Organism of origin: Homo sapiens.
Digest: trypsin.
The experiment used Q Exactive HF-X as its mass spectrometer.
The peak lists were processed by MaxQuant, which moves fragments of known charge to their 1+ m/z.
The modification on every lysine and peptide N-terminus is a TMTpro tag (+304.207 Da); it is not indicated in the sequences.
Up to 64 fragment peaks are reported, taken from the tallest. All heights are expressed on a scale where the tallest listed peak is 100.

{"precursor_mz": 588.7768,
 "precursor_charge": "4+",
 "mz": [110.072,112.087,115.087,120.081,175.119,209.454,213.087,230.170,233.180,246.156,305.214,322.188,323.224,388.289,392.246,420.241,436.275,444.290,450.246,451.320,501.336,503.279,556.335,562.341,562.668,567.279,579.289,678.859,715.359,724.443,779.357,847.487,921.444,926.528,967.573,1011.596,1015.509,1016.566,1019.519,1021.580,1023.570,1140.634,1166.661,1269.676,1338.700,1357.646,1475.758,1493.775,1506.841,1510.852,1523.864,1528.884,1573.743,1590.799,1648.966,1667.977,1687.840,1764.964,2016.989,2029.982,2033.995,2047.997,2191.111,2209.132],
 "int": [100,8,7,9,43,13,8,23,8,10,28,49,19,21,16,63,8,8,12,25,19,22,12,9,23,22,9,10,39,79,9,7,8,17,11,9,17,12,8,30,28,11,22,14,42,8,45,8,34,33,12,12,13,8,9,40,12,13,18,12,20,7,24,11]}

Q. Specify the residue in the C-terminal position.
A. It is arginine (R).

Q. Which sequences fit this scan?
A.
- DM[Oxidation]PDHS[Phospho]EEKEQFR (99%)

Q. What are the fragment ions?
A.
m/z 175.119: y_1
m/z 322.188: y_2
m/z 450.246: y_3
m/z 579.289: y_4
m/z 1011.596: y_5
m/z 1140.634: y_6
m/z 1269.676: y_7
m/z 1573.743: y_9
m/z 420.241: b_1
m/z 567.279: b_2
m/z 779.357: b_4
m/z 1338.700: y_8-98
m/z 1475.758: y_9-98
m/z 1687.840: y_11-98
m/z 503.279: b_2-64
m/z 715.359: b_4-64
m/z 392.246: a_1
m/z 110.072: Imm-H
m/z 112.087: Imm-R-17
m/z 120.081: Imm-F
m/z 305.214: tag ion

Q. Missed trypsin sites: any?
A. 1 missed: after K9.

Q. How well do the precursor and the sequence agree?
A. Theoretical m/z = 588.7760, thus error = +1.3 ppm.